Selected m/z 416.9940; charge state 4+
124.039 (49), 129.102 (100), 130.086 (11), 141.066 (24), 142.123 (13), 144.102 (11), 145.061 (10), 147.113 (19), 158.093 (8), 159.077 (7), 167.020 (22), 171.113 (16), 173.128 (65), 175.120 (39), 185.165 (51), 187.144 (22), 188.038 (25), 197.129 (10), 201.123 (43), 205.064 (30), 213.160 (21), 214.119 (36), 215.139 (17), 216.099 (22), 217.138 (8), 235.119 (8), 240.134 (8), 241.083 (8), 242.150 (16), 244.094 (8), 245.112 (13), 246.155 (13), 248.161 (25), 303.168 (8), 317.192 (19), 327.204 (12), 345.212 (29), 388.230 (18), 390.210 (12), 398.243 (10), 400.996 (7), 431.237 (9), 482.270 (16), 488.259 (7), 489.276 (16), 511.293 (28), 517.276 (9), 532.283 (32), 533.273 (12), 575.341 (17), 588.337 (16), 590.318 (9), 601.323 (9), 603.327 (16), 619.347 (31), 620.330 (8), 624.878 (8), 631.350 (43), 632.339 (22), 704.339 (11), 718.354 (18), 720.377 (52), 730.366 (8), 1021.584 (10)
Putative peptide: GM[+15.9949]VLVKPNSIKPHTK
Assignment confidence: 85%
Elemental formula: C74H129N21O20S; Monoisotopic mass: 1663.9443 Da; Precursor mass error: +1.5 ppm; Explained intensity: 23%; Precursor neutral mass: 1663.947 Da; Residues the ladder does not order: G1-M2, V3-L4, P7-K11, P12-H13
Ions assigned: 147.113 is y1 +K, 248.161 is y2 +T, 482.270 is y4 +PH, 1021.584 is y9, 511.293 is y9^2+, 575.341 is y10^2+ +K, 624.878 is y11^2+ +V, 205.064 is b2 +GM[+15.9949], 129.102 is y1-18, 130.086 is y1-17, 141.066 is b2-64, 240.134 is b3-64, 400.996 is p-64^4+

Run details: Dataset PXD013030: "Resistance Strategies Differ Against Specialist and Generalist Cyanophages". The sample: organism: Synechococcus; treatment: cyanophage infection. Proteolysis was carried out with trypsin. MS instrument: Q Exactive | fragmentation: HCD.